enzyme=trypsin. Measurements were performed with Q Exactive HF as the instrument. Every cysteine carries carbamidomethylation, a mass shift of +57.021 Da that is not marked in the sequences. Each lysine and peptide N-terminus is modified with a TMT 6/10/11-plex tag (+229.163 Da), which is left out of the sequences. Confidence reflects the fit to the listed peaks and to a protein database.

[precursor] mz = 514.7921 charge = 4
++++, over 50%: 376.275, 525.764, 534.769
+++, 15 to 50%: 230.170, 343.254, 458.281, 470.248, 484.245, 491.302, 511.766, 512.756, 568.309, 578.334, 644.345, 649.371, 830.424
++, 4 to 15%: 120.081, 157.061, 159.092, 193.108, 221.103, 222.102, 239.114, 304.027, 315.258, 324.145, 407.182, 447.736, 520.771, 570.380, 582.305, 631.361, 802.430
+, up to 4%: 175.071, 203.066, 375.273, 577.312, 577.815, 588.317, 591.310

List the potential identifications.
IN[+0.9840]GEWHTIILASDK (secure, 99%)

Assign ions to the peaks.
376.275 [y1]; 491.302 [y2]; 578.334 [y3]; 649.371 [y4]; 343.254 [b1]; 458.281 [b2]; 644.345 [b4]; 830.424 [b5]; 484.245 [b6++]; 534.769 [b7++]; 591.310 [b8++]; 631.361 [y4-H2O]; 525.764 [b7-H2O++]; 582.305 [b8-H2O++]; 315.258 [a1]; 802.430 [a5]; 175.071 [int SD-CO]; 203.066 [int SD]; 221.103 [int HT-H2O]; 239.114 [int HT]; 324.145 [int WH]; 159.092 [W immonium]; 230.170 [intact tag]

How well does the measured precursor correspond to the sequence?
Against the calculated m/z of 514.7924, the error is -0.7 ppm.